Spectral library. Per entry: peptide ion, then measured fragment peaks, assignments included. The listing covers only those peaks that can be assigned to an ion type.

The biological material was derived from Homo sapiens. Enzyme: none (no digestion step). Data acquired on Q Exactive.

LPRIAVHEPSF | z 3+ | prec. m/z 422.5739
166.087	45% = y1
183.150	22% = a2
541.809	13% = b10-18^2
550.814	8% = b10^2
622.439	9% = a6
650.433	50% = b6
674.414	11% = int PRIAVH
759.501	42% = a7
787.502	91% = b7
916.539	100% = b8
1013.591	43% = b9
Confidence: very high